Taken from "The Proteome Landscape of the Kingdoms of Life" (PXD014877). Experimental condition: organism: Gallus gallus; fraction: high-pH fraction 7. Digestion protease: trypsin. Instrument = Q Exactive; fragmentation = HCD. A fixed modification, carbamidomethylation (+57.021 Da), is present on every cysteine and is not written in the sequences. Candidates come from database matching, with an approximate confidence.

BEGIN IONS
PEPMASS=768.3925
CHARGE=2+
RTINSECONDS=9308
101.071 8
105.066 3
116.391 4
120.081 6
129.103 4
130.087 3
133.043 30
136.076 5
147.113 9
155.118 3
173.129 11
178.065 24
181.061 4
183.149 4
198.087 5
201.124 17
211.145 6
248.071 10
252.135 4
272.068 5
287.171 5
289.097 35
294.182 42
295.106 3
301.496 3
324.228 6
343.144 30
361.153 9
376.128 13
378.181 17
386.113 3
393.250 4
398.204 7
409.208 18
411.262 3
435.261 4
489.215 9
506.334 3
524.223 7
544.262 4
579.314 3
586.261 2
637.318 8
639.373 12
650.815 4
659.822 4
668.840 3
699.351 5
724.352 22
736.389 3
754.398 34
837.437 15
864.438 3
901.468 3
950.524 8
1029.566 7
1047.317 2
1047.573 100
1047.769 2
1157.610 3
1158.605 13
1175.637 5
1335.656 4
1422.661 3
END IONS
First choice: LSCQPLLSLDN[+0.9840]FK
ID confidence: confident
Alternative assignments: n/a
Mods: deamidation on N11 | Molecular formula: C68H110N16O22S | Calculated mass: 1534.7701 Da | Precursor error: +0.2 ppm | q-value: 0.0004 | Species: Gallus gallus | Precursor neutral mass: 1534.770 Da | Residues whose order the peaks leave open: L1-S2, L9-D10
Ions assigned:
mz,ion
101.071,immonium Q
120.081,immonium F
129.103,y1-H2O
130.087,y1-NH3
133.043,immonium C(cam)
147.113,y1
173.129,a2
183.149,int. PL-CO
201.124,b2
211.145,int. PL
248.071,int. SC
289.097,int. CQ
294.182,y2
324.228,int. PLL
343.144,b3-H2O
361.153,b3
376.128,int. SCQ
409.208,y3
411.262,int. PLLS
489.215,b4
579.314,y10-H2O++
586.261,b5
637.318,y5
639.373,int. PLLSLD
659.822,y11-NH3++
699.351,b6
724.352,y6
837.437,y7
950.524,y8
1029.566,y9-H2O
1047.573,y9
1158.605,y10-NH3
1175.637,y10
1335.656,y11